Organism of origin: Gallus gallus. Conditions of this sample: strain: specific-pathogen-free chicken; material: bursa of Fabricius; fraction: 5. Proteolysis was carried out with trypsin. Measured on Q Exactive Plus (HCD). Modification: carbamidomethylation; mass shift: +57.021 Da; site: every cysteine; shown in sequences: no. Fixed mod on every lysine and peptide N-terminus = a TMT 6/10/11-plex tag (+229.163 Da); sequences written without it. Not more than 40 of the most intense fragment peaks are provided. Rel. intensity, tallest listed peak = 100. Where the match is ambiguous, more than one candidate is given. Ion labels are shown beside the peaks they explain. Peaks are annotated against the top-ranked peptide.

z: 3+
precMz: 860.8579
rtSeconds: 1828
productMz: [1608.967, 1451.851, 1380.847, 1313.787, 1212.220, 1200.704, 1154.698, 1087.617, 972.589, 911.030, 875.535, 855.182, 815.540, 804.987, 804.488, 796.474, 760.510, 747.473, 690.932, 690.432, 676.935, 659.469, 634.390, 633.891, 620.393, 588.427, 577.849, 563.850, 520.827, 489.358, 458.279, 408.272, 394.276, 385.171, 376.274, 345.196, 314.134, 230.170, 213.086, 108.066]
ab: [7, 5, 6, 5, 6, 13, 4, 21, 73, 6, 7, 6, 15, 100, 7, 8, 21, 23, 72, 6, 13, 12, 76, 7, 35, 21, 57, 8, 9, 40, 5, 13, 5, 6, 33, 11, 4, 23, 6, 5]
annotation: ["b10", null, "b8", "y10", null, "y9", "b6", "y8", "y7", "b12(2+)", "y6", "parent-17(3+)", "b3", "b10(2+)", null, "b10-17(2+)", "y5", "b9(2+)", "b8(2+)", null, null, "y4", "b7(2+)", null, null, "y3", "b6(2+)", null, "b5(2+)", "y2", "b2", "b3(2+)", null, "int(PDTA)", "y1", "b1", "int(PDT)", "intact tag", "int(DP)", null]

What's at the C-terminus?
K, that is, lysine.

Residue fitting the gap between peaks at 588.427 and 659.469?
The gap is 71.042, which matches alanine (A), residue mass 71.037.

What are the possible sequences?
#1 DIKPQNLLLDPDTAVLK [0.99]